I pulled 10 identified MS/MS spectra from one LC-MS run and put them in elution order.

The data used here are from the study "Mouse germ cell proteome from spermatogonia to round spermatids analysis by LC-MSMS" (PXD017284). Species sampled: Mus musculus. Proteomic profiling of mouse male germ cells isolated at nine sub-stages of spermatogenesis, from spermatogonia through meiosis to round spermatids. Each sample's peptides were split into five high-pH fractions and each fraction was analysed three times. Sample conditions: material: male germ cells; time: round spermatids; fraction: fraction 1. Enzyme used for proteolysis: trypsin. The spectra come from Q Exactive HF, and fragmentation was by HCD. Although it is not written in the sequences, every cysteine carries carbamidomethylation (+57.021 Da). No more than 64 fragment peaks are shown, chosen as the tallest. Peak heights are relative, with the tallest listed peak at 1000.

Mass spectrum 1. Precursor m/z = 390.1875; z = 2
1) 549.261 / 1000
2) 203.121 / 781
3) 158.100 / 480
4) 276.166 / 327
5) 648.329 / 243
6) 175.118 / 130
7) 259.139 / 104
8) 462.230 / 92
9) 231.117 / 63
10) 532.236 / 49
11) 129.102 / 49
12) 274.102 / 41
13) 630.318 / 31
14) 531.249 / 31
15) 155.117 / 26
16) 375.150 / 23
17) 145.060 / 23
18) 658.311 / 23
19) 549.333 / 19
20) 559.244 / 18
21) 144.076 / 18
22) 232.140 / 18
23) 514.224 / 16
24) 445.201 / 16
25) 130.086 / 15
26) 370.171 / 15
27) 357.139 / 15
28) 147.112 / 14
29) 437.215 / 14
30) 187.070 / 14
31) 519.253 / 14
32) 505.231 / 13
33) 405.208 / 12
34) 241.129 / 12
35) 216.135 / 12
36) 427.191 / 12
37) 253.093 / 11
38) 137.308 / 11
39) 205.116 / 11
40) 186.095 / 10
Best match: MVSGETR
Probability correct: 99%
Theoretical neutral mass: 778.3643 Da | Protein match: L-lactate dehydrogenase C chain (Ldhc, P00342) | Measured neutral mass: 778.360 Da
Matched peaks: y5 = 549.261, a2 = 203.121, y2 = 276.166, y6 = 648.329, y1 = 175.118, y2-NH3 = 259.139, y4 = 462.230, b2 = 231.117, y5-NH3 = 532.236, int. SGE = 274.102, y6-H2O = 630.318, y5-H2O = 531.249, int. SGET = 375.150, int. SG = 145.060, y4-NH3 = 445.201, int. GE = 187.070, y3 = 405.208

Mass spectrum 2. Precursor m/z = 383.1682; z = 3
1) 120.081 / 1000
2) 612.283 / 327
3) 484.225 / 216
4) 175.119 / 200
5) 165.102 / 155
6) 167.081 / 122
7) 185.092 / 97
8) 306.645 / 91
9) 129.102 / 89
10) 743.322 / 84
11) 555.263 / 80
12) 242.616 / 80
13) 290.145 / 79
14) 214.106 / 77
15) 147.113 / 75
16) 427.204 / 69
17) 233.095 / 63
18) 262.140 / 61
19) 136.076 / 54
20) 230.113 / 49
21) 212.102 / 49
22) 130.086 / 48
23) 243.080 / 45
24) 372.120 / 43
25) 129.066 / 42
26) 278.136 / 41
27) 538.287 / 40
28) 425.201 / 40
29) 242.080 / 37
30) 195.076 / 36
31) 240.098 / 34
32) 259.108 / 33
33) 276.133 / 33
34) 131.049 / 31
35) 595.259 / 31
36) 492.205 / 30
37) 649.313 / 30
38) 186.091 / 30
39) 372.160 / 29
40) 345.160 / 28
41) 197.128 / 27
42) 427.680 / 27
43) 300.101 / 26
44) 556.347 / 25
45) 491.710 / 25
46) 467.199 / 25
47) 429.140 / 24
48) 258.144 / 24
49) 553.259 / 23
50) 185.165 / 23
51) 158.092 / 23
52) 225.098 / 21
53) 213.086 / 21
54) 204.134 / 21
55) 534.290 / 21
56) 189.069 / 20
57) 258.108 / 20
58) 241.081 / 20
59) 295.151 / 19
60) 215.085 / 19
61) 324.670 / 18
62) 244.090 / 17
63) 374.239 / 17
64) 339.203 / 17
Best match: FQEMGAGHDR
Probability correct: 99%
Theoretical neutral mass: 1146.4876 Da | Protein match: PAS domain-containing serine/threonine-protein kinase (Pask, Q8CEE6) | Measured neutral mass: 1146.483 Da
Matched peaks: immonium F = 120.081, y6 = 612.283, y4 = 484.225, y1 = 175.119, y6^2 = 306.645, y7 = 743.322, y5 = 555.263, y4^2 = 242.616, y2 = 290.145, y3^2 = 214.106, y3 = 427.204, int. QE-CO = 230.113, int. GA = 129.066, y5^2 = 278.136, int. QE-H2O = 240.098, b2-NH3 = 259.108, b2 = 276.133, y6-NH3 = 595.259, y9-NH3^2 = 492.205, y8-H2O^2 = 427.680, y9-H2O^2 = 491.710, y4-NH3 = 467.199, y1-NH3 = 158.092, int. MG = 189.069, int. QE = 258.108

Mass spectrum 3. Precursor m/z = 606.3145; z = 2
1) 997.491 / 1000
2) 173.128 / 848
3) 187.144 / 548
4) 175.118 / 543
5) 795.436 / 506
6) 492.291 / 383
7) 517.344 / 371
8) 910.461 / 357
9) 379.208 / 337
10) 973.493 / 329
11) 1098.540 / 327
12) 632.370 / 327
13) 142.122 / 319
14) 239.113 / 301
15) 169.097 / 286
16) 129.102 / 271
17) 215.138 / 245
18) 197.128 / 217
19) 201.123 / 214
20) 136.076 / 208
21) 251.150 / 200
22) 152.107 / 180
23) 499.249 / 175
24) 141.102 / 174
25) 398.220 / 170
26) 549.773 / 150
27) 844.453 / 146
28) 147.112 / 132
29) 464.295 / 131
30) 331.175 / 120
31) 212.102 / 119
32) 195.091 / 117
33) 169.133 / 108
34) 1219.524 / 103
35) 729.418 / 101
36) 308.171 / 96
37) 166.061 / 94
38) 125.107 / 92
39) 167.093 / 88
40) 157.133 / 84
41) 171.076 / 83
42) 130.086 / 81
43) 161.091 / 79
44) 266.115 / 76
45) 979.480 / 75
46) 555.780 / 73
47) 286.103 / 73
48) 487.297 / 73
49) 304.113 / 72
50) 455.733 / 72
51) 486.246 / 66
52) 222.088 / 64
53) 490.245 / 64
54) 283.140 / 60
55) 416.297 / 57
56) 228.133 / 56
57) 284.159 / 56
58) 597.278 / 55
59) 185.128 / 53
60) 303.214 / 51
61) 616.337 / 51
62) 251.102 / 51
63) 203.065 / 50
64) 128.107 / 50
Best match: LTSDYDTLKR
Probability correct: 99%
Theoretical neutral mass: 1210.6194 Da | Protein match: Intraflagellar transport protein 74 homolog (Ift74, Q8BKE9) | Measured neutral mass: 1210.614 Da
Matched peaks: y8 = 997.491, a2 = 187.144, y1 = 175.118, y6 = 795.436, y4 = 517.344, y7 = 910.461, y9 = 1098.540, y5 = 632.370, b2 = 215.138, b2-H2O = 197.128, immonium Y = 136.076, y8^2 = 499.249, y6^2 = 398.220, y9^2 = 549.773, y8-H2O = 979.480, int. TSD-H2O = 286.103, int. TSD = 304.113, y7^2 = 455.733, y8-H2O^2 = 490.245, y3 = 416.297, b3-H2O = 284.159, y2 = 303.214, int. SD = 203.065

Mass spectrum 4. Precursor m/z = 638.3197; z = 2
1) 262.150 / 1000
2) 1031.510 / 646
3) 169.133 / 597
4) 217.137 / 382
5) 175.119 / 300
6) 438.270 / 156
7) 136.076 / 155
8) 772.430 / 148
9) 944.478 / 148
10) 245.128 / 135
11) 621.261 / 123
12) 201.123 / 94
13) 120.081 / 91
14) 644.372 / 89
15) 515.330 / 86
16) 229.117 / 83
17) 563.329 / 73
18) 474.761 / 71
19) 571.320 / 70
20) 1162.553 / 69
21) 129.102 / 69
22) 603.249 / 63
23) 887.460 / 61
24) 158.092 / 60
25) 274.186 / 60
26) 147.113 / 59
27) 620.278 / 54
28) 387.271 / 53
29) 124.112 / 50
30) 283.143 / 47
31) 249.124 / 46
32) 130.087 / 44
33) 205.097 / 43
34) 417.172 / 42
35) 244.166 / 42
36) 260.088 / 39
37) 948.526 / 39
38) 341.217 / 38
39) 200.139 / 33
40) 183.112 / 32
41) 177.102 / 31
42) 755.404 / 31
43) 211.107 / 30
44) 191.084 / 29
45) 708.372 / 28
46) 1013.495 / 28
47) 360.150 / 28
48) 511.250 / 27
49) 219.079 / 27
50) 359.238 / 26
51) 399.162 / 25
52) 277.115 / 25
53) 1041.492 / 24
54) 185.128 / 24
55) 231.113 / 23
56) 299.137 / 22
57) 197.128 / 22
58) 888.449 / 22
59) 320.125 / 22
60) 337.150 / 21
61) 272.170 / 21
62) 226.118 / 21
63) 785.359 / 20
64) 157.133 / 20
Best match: LMSGDQEQLVR
Probability correct: 99%
Theoretical neutral mass: 1274.6289 Da | Protein match: Cation channel sperm-associated protein 2 (Catsper2, A2ARP9) | Measured neutral mass: 1274.625 Da
Matched peaks: y9 = 1031.510, a2 = 217.137, y1 = 175.119, y6 = 772.430, y8 = 944.478, b2 = 245.128, y5 = 644.372, y4 = 515.330, y10 = 1162.553, y7 = 887.460, y1-NH3 = 158.092, y2 = 274.186, y3 = 387.271, int. SGD = 260.088, int. QLV = 341.217, y6-NH3 = 755.404, y9-H2O = 1013.495

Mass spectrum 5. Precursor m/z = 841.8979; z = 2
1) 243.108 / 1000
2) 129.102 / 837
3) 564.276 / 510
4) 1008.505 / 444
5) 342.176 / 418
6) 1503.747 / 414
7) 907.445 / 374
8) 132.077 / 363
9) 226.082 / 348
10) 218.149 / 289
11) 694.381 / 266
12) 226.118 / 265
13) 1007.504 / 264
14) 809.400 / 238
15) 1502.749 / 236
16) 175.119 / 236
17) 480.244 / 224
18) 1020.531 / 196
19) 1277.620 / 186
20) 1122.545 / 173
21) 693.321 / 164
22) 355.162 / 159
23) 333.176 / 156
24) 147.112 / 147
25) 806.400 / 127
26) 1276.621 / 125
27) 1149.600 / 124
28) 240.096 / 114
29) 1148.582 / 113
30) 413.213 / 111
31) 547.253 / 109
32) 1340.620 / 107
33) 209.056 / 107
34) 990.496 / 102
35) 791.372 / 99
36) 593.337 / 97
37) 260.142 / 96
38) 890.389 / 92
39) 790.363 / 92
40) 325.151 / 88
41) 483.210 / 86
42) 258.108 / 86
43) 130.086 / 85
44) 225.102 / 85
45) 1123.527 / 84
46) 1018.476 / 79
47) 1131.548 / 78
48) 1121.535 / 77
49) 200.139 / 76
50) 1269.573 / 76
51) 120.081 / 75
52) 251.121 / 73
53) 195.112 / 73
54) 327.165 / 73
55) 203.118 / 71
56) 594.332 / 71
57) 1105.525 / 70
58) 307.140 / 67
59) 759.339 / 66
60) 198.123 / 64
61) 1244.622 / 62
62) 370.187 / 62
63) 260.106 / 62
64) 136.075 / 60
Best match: LTFVGEDDIEIEM(+15.99)R
Probability correct: 90%
Theoretical neutral mass: 1681.7869 Da | Protein match: Tudor and KH domain-containing protein (Tdrkh, Q80VL1) | Measured neutral mass: 1681.781 Da
Matched peaks: y4 = 564.276, y1 = 175.119, y5 = 693.321, y6 = 806.400, y4-NH3 = 547.253, b9 = 990.496, immonium F = 120.081

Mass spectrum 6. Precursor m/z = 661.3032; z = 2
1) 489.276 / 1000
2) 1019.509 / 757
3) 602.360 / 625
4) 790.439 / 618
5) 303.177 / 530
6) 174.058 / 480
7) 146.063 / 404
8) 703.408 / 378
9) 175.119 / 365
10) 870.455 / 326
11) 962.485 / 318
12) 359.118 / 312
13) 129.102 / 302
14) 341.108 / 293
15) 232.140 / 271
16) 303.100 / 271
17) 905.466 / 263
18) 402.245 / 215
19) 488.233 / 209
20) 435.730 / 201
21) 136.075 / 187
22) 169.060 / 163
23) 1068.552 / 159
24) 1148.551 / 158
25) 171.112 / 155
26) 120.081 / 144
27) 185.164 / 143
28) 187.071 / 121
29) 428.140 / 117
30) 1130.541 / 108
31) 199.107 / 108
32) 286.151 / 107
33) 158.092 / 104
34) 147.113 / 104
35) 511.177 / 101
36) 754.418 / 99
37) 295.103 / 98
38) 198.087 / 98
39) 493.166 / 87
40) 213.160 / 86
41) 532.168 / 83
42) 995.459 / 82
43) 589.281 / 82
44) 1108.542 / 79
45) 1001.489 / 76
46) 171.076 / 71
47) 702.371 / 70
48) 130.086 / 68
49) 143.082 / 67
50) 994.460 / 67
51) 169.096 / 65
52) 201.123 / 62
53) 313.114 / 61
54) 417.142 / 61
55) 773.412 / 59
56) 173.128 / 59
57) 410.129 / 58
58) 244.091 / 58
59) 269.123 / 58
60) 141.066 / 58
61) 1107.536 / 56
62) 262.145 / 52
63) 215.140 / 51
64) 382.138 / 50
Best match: (+42.01)-MEGGDSTISVAGR
Probability correct: 99%
Theoretical neutral mass: 1320.5980 Da | Protein match: Conserved oligomeric Golgi complex subunit 5 (Cog5, Q8C0L8) | Measured neutral mass: 1320.592 Da
Matched peaks: y5 = 489.276, y11 = 1019.509, y6 = 602.360, y8 = 790.439, y3 = 303.177, b1 = 174.058, a1 = 146.063, y7 = 703.408, y1 = 175.119, y10 = 962.485, int. EGGD = 359.118, y2 = 232.140, b2 = 303.100, y9 = 905.466, y4 = 402.245, int. EG-H2O = 169.060, y12 = 1148.551, int. VA = 171.112, int. EG = 187.071, y12-H2O = 1130.541, y3-NH3 = 286.151, y1-NH3 = 158.092, b5 = 532.168, y11-H2O = 1001.489, int. IS = 201.123, b4 = 417.142, y8-NH3 = 773.412, int. IS-CO = 173.128, int. EGG = 244.091, int. TI = 215.140

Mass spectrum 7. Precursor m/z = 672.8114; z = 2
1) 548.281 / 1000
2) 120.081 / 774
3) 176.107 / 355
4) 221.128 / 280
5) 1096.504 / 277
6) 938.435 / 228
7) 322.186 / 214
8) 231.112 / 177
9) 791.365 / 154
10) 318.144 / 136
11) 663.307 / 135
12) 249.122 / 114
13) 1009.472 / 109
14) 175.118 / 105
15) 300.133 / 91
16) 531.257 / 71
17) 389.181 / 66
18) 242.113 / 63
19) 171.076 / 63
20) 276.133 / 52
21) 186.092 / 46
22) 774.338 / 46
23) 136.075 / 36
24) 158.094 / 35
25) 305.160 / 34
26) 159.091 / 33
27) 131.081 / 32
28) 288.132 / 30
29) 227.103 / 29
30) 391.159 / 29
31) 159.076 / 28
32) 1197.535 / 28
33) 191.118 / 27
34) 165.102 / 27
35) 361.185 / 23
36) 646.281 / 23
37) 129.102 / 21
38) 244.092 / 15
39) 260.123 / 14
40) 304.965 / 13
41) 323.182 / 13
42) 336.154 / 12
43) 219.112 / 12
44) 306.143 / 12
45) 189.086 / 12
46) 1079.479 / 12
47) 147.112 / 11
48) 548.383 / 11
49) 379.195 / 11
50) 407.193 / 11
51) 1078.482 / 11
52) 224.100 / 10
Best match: FTSAFQDPEFR
Probability correct: 99%
Theoretical neutral mass: 1343.6146 Da | Protein match: Protein kintoun (Dnaaf2, Q8BPI1) | Measured neutral mass: 1343.608 Da
Matched peaks: y4 = 548.281, immonium F = 120.081, a2 = 221.128, y9 = 1096.504, y7 = 938.435, y2 = 322.186, b2-H2O = 231.112, y6 = 791.365, b3-H2O = 318.144, y5 = 663.307, b2 = 249.122, y8 = 1009.472, y1 = 175.118, y4-NH3 = 531.257, b4-H2O = 389.181, int. TSA-H2O = 242.113, int. TS-H2O = 171.076, int. FQ = 276.133, y6-NH3 = 774.338, y1-NH3 = 158.094, y2-NH3 = 305.160, int. SA-CO = 131.081, int. SAF-H2O = 288.132, int. PE = 227.103, int. FQD = 391.159, int. SA = 159.076, int. AF-CO = 191.118, y5-NH3 = 646.281, int. QD = 244.092, int. TSA = 260.123, b3 = 336.154, int. AF = 219.112, int. SAF = 306.143, int. TS = 189.086, y9-NH3 = 1079.479, a4 = 379.195, b4 = 407.193, y9-H2O = 1078.482

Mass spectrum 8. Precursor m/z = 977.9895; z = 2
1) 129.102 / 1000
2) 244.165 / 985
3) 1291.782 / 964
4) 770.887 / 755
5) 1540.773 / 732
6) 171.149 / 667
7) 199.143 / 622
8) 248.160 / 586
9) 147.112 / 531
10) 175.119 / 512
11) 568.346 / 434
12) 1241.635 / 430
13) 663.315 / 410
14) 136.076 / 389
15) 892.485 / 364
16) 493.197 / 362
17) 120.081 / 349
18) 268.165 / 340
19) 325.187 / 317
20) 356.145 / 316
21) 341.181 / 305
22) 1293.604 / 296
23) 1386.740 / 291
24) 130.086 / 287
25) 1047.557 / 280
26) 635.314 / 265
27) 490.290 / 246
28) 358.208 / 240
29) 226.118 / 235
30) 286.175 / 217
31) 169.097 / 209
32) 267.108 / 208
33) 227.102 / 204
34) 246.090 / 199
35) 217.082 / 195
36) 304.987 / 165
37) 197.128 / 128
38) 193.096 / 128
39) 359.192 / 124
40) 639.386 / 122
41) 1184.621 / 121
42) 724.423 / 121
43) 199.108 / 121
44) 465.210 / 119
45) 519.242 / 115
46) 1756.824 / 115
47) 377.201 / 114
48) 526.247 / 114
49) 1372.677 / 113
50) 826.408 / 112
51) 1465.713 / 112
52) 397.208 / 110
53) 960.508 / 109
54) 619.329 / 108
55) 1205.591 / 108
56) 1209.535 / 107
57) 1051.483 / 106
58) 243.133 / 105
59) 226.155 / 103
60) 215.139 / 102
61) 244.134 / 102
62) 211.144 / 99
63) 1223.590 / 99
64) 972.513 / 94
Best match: VVSEPAMGHSDLLELETK
Probability correct: 99%
Theoretical neutral mass: 1953.9717 Da | Protein match: Intraflagellar transport protein 81 homolog (Ift81, O35594) | Measured neutral mass: 1953.964 Da
Matched peaks: y1-H2O = 129.102, y14^2 = 770.887, y14 = 1540.773, a2 = 171.149, b2 = 199.143, y2 = 248.160, y1 = 147.112, y11 = 1241.635, b3-H2O = 268.165, y1-NH3 = 130.086, y9 = 1047.557, y4 = 490.290, b3 = 286.175, y3-H2O = 359.192, y10 = 1184.621, y16 = 1756.824, y3 = 377.201, y12 = 1372.677, y15-H2O^2 = 826.408, b14 = 1465.713, b4-H2O = 397.208, y5 = 619.329, b12 = 1223.590

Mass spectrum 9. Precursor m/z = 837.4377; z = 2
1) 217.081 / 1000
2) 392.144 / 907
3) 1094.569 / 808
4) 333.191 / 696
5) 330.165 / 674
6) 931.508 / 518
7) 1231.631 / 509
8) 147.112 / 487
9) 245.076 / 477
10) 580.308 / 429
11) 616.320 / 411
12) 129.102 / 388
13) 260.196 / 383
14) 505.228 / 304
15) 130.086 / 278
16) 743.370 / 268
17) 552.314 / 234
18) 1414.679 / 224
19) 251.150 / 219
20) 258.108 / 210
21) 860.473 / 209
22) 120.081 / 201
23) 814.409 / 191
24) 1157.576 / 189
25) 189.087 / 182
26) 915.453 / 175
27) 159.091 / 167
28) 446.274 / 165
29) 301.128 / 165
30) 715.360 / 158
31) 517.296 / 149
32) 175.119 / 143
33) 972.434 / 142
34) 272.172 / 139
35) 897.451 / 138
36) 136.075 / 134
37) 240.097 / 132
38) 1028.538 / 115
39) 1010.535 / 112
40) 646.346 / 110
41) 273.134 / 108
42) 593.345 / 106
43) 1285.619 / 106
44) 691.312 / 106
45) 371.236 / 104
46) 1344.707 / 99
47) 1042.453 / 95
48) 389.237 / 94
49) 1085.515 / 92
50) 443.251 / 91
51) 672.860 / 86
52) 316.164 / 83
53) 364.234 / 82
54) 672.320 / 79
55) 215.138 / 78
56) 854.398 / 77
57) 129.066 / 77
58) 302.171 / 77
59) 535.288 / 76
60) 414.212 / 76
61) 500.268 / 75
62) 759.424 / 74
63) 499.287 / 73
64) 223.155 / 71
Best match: SEILHYATLEQEIK
Probability correct: 99%
Theoretical neutral mass: 1672.8672 Da | Protein match: Dynein axonemal heavy chain 8 (Dnah8, Q91XQ0) | Measured neutral mass: 1672.861 Da
Matched peaks: b2 = 217.081, y9 = 1094.569, b3 = 330.165, y8 = 931.508, y10 = 1231.631, y1 = 147.112, b5 = 580.308, y10^2 = 616.320, y1-H2O = 129.102, y2 = 260.196, y1-NH3 = 130.086, b6 = 743.370, a5 = 552.314, b12 = 1414.679, int. LH = 251.150, int. EQ = 258.108, y7 = 860.473, b7 = 814.409, b10 = 1157.576, a2 = 189.087, b8 = 915.453, int. HY = 301.128, y4 = 517.296, b8-H2O = 897.451, immonium Y = 136.075, int. EQ-H2O = 240.097, b9 = 1028.538, b9-H2O = 1010.535, y5 = 646.346, int. HY-CO = 273.134, y11 = 1344.707, y3 = 389.237, b4 = 443.251, y11^2 = 672.860, int. ILH = 364.234, int. TL = 215.138, a3 = 302.171, int. LHY = 414.212, y4-NH3 = 500.268, y6 = 759.424, y4-H2O = 499.287, int. LH-CO = 223.155

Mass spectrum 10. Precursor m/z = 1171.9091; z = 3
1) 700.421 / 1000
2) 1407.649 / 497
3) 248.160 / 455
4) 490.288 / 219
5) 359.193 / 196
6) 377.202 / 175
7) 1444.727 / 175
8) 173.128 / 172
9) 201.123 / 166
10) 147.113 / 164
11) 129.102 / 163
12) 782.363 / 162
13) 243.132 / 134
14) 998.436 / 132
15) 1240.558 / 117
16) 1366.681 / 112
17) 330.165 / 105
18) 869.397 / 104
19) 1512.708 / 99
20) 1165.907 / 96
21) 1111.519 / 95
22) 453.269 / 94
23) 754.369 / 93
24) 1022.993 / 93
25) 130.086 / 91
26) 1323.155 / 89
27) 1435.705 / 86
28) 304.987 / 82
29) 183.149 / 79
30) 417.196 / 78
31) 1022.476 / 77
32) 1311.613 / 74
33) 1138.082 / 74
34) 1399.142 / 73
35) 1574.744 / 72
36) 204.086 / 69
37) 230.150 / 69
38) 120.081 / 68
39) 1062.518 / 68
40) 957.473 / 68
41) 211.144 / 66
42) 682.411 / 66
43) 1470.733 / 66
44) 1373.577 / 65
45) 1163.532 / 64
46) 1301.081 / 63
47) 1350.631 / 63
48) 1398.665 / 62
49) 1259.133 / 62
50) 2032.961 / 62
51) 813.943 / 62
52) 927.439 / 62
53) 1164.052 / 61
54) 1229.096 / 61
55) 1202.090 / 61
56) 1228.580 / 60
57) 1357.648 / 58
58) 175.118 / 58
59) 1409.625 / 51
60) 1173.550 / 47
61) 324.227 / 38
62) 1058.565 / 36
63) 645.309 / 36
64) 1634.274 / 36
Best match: SLESLDHSEIEAFSNVERPSVEGSVDPLLETK
Probability correct: 99%
Theoretical neutral mass: 3512.7159 Da | Protein match: Protein TASOR 2 (Tasor2, Q5DTT3) | Measured neutral mass: 3512.705 Da
Matched peaks: y6 = 700.421, b26^2 = 1407.649, y2 = 248.160, y4 = 490.288, y3-H2O = 359.193, y3 = 377.202, a2 = 173.128, b2 = 201.123, y1 = 147.113, y1-H2O = 129.102, b7 = 782.363, int. LE = 243.132, b9 = 998.436, b11 = 1240.558, y25^2 = 1366.681, b3 = 330.165, b8 = 869.397, b28^2 = 1512.708, p-H2O^3 = 1165.907, b10 = 1111.519, int. PLLE = 453.269, a7 = 754.369, y1-NH3 = 130.086, y24^2 = 1323.155, int. PL-CO = 183.149, b4 = 417.196, b18^2 = 1022.476, b12 = 1311.613, b26-NH3^2 = 1399.142, y2-H2O = 230.150, immonium F = 120.081, int. PL = 211.144, y6-H2O = 682.411, b26-H2O^2 = 1398.665, y15^2 = 813.943, b21^2 = 1164.052, y22^2 = 1202.090, b22^2 = 1228.580, int. PLL = 324.227, y10 = 1058.565, b6 = 645.309